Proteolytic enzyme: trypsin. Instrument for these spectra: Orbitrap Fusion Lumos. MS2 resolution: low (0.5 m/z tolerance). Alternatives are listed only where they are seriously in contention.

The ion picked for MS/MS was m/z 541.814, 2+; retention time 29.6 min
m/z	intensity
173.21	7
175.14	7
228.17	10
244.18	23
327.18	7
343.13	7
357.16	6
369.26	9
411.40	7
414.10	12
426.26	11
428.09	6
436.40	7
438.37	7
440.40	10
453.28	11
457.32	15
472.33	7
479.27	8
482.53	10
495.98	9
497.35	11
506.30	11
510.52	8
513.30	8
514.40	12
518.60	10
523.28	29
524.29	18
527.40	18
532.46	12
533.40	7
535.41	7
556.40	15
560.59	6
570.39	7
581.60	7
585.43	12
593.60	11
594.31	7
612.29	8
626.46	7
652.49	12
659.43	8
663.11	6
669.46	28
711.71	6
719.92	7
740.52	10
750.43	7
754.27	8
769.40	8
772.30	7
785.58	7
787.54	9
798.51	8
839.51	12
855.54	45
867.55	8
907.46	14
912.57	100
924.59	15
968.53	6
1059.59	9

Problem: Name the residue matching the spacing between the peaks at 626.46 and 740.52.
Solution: The gap amounts to 114.06; the matching residue is asparagine (N) at residue mass 114.04.

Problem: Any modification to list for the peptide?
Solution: Yes: carbamidomethylation on the N-terminus.

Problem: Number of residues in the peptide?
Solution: A total of 10 residues.

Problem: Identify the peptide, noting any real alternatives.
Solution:
#1 [+57.0215]-LGGELVNVPK [85%]

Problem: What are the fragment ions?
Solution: b(2)+ 228.17, y(2)+ 244.18, y(3)+ 343.13, b(4)+ 414.10, y(4)+ 457.32, b(5)+ 527.40, y(5)+ 556.40, b(6)+ 626.46, y(6)+ 669.46, b(7)+ 740.52, y(7)+ 798.51, b(8)+ 839.51, y(8)+ 855.54, y(9)+ 912.57

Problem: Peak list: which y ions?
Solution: y2, y3, y4, y5, y6, y7, y8 and y9.